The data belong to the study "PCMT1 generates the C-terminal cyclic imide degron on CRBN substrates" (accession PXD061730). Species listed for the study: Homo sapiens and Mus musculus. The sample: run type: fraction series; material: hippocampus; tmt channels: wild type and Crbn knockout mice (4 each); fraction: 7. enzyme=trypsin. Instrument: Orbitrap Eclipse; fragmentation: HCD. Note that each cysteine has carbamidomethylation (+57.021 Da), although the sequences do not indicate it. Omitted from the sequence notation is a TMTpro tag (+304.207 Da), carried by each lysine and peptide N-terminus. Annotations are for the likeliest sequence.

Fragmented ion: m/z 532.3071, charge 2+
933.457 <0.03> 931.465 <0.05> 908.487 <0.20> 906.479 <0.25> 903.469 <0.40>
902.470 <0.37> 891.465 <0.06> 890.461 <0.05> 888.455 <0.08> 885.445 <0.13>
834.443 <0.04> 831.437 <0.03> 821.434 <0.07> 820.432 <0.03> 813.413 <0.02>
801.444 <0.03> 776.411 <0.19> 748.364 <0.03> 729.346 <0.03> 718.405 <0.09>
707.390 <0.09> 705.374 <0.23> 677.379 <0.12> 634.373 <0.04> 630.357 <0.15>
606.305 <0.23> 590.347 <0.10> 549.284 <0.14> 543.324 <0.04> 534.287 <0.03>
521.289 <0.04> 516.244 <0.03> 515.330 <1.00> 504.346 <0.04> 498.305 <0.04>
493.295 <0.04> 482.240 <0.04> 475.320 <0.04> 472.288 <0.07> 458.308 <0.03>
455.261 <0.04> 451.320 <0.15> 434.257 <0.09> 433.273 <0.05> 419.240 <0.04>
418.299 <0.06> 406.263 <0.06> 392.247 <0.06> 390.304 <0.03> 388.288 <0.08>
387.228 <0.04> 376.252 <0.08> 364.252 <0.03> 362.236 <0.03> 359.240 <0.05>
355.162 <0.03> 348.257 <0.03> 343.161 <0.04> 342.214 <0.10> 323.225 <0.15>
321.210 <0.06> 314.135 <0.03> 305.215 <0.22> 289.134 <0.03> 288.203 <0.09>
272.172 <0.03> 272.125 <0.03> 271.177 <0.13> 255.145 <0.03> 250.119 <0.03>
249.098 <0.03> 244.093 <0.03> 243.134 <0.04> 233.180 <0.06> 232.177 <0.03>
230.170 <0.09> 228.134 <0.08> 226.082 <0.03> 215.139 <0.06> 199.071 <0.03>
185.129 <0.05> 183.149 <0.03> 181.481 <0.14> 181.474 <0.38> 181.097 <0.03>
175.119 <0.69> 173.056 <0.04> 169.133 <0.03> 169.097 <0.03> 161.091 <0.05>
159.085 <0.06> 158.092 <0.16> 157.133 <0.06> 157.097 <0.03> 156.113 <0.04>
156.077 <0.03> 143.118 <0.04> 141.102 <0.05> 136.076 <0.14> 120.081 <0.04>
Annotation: 175.119: y1 +R, 288.203: y2 +L, 359.240: y3 +A, 458.308: y4 +V, 515.330: y5 +G, 630.357: y6 +D, 434.257: b1 +E, 549.284: b2 +D, 606.305: b3 +G, 705.374: b4 +V, 776.411: b5 +A, 158.092: y1-NH3, 271.177: y2-NH3, 342.214: y3-NH3, 498.305: y5-NH3, 406.263: a1, 521.289: a2, 677.379: a4, 228.134: internal-GVA, 272.125: internal-DGV, 343.161: internal-DGVA, 305.215: intact tag
Putative peptide: EDGVALR
Confidence: very high
Lower-ranked matches: none
Mods: only the fixed ones
Elemental formula: C39[13C]7H79N11[15N]2O15
Precursor mass error: +0.2 ppm
Intensity explained: 42%
Bonds covered: 6 of 6
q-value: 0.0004